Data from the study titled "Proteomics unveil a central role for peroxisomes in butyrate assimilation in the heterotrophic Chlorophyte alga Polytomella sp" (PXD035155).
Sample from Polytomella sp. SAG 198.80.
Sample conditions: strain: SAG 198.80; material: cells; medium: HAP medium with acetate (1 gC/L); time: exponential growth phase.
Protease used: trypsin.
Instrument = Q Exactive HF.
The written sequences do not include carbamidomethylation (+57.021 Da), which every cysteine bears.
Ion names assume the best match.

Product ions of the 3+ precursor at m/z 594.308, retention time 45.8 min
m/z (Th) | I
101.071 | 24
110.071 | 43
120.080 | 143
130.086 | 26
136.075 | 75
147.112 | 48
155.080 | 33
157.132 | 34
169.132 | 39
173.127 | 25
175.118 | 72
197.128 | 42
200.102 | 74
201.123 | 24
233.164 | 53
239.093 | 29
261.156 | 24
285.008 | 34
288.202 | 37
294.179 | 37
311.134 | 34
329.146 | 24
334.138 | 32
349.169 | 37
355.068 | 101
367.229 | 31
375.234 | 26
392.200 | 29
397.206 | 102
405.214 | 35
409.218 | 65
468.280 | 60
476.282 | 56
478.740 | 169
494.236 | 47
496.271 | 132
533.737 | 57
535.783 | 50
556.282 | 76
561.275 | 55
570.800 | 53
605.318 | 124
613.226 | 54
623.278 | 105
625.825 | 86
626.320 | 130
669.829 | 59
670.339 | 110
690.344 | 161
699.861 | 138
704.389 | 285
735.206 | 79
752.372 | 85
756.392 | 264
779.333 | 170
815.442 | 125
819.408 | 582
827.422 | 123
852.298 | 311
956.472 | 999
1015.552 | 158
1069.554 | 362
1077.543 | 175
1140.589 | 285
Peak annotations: 175.118 y1; 375.234 y3; 476.282 y4; 605.318 y5; 704.389 y6; 819.408 y7; 956.472 y8; 478.740 y8++; 1069.554 y9; 1140.589 y10; 570.800 y10++; 200.102 b3; 625.825 y11-H2O++; 626.320 y11-NH3++; 690.344 y12-H2O++; 101.071 a2; 173.127 internal TV-CO; 201.123 internal TV; 110.071 imm. H
Match: GAAALEQALHDVETVTR - 0.99
Chemical formula: C75H125N23O27 | Intensity explained: 50% | Bonds covered: 10 of 16 | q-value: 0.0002 | Measured neutral mass: 1779.902 Da